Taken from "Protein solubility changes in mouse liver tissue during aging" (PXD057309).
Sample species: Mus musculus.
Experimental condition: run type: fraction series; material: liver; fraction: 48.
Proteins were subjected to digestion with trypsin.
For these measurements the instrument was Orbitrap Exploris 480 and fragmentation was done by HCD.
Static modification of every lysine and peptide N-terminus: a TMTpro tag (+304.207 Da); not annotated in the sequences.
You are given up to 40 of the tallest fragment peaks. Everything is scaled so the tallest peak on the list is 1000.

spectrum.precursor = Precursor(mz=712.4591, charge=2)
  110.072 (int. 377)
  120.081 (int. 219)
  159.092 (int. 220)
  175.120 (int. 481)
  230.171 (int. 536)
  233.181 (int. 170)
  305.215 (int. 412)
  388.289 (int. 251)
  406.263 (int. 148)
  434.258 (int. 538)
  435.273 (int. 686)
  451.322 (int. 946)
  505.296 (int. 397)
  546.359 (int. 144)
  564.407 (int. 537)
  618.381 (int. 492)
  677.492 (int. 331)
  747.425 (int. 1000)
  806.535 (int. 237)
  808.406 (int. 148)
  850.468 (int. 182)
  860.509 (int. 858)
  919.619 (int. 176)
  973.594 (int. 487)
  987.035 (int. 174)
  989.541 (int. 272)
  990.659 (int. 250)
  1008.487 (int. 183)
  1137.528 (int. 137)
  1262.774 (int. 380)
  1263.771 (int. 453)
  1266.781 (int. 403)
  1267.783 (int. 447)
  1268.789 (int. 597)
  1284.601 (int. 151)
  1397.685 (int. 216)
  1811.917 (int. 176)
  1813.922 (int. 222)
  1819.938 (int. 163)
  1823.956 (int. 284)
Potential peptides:
1) EALELIK	0.65
2) EALELLK	0.30
Observed mass: 1422.904 Da
Assignments (best match): 451.322 = y(1); 564.407 = y(2); 677.492 = y(3); 806.535 = y(4); 919.619 = y(5); 990.659 = y(6); 434.258 = b(1); 505.296 = b(2); 618.381 = b(3); 747.425 = b(4); 860.509 = b(5); 973.594 = b(6); 406.263 = a(1); 305.215 = intact tag